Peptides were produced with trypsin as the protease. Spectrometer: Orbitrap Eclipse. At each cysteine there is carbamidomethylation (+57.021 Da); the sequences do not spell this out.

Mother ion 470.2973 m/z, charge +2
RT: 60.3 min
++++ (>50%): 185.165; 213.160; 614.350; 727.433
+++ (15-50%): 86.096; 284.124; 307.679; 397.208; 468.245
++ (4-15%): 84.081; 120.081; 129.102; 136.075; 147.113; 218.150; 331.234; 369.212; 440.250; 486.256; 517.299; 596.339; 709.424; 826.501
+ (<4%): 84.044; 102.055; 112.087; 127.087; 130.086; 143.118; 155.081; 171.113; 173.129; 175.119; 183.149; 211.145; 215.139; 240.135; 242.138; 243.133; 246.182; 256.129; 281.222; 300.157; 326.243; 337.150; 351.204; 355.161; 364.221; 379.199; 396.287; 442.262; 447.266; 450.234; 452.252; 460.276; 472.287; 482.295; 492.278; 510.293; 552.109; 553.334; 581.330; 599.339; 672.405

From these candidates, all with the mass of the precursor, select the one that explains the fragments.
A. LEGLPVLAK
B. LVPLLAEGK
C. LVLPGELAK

The answer is C, LVLPGELAK.

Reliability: near certain, 99%
Annotated peaks:
mz,ion
147.113,y1+
218.150,y2+
331.234,y3+
460.276,y4+
517.299,y5+
614.350,y6+
307.679,y6++
727.433,y7+
364.221,y7++
826.501,y8+
213.160,b2+
326.243,b3+
129.102,y1-H2O+
130.086,y1-NH3+
442.262,y4-H2O+
596.339,y6-H2O+
709.424,y7-H2O+
185.165,a2+
127.087,int. PG-CO
155.081,int. PG
183.149,int. LP-CO
211.145,int. LP
215.139,int. EL-CO
243.133,int. EL
284.124,int. PGE
300.157,int. GEL
397.208,int. LPGE
468.245,int. PGELA
84.044,imm. E-H2O
84.081,imm. K-NH3
86.096,imm. L/I
102.055,imm. E